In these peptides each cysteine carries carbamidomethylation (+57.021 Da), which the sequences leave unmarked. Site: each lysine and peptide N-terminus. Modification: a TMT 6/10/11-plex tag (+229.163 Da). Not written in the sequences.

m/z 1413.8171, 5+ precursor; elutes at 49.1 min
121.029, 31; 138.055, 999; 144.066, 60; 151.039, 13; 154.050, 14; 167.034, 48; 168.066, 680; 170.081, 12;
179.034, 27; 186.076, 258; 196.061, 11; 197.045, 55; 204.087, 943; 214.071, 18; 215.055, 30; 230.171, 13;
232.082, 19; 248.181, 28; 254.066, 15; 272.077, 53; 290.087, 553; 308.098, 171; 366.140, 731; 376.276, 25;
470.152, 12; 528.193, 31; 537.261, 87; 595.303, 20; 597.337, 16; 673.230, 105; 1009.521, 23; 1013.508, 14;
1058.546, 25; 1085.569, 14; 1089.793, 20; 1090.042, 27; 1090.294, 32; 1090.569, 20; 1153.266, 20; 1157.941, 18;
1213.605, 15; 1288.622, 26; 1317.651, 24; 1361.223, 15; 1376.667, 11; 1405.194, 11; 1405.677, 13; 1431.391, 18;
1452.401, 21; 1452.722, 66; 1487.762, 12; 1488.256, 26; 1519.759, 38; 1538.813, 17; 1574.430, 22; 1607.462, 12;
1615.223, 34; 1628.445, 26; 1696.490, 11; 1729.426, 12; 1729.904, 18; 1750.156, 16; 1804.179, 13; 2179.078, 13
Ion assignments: no ion series assigned
Proposed sequence: none found
Neutral mass: 7064.049 Da

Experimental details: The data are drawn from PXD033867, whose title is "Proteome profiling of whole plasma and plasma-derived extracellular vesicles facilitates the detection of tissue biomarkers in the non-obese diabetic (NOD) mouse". The sample originates from Mus musculus. Sample details: strain: NOD; fraction: HiRIEF fraction 02. Protease: trypsin. These are HCD spectra acquired on Q Exactive HF.